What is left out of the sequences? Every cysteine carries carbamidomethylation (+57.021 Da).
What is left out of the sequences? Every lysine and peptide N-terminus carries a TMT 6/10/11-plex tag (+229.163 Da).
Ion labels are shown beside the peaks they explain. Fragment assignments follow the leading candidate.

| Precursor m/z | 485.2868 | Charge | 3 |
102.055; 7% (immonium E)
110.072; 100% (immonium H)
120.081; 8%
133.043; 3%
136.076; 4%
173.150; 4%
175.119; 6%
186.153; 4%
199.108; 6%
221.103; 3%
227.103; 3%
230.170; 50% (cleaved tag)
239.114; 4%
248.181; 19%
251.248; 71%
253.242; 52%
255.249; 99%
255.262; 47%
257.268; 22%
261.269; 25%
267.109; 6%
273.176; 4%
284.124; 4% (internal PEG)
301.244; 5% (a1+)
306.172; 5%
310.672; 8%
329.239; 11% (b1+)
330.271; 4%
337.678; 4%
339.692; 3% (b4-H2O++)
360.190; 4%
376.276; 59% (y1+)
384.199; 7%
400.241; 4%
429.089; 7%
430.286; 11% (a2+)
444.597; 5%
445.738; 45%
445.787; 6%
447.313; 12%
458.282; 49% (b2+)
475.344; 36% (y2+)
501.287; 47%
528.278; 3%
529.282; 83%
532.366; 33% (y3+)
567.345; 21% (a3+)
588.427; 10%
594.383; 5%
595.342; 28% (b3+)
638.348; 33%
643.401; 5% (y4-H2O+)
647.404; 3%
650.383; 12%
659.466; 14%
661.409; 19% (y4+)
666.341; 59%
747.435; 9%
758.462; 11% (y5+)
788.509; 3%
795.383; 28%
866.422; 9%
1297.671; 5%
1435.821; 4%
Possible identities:
  VEHTPEGVK, confident
Mods: only the fixed ones
Calculated monoisotopic mass: 1452.8342 Da
Matched intensity: 35%
From protein: Alpha-1,4 glucan phosphorylase (A0A3Q2DNK6)
Neutral mass: 1452.839 Da

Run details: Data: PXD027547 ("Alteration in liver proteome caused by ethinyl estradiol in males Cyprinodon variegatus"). The material is from Cyprinodon variegatus. Conditions of this sample: run type: fraction series; material: liver; sex: male; TMT mix: 5 ethinyl estradiol 100 ng/L pools and 5 solvent control (DMSO) pools; time: 7 days exposure. Enzyme used for proteolysis: trypsin. Spectra from LTQ Orbitrap Elite.